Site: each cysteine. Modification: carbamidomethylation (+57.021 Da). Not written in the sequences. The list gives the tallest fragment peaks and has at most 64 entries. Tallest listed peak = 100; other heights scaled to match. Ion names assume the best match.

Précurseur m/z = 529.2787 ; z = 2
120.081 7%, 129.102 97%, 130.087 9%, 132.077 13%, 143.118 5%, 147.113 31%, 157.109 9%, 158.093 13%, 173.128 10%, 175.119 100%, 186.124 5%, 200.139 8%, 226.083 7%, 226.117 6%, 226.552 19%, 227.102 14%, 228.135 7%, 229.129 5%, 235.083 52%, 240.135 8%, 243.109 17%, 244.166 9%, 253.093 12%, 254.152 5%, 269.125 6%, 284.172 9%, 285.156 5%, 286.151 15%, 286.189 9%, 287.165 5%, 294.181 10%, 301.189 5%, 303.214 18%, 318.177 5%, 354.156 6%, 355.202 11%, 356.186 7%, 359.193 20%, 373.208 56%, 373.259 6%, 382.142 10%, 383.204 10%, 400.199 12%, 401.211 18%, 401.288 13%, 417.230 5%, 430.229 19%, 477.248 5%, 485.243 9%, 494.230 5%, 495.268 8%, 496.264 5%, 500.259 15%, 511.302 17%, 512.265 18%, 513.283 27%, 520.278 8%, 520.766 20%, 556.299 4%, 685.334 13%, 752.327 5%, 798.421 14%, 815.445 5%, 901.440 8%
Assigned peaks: {"175.119": "y1+", "287.165": "y4++", "815.445": "y6+", "243.109": "b2+", "356.186": "b3+", "485.243": "b4+", "157.109": "y1-H2O+", "158.093": "y1-NH3+", "556.299": "y4-NH3+", "685.334": "y5-NH3+", "798.421": "y6-NH3+", "226.083": "b2-NH3+", "520.278": "prec-H2O++", "520.766": "prec-NH3++"}
Peptide: NQIEQNRR [good, 95%]
Modified residues: none; Precursor mass error: +0.4 ppm; Protein: Lipid A core-O-antigen ligase-like enyme (Ferpe_0250, H9UA53); Residues: 587-594; Neutral mass: 1056.543 Da; Order taken from the database: N1-Q2, Q5-R7

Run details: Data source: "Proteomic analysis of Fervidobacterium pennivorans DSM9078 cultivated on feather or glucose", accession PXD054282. The biological source of the sample is Fervidobacterium pennivorans DSM 9078. Sample conditions: strain: DSM 9078; genome: CP003260. The digestion used trypsin. The measurements were made on Orbitrap Exploris 480.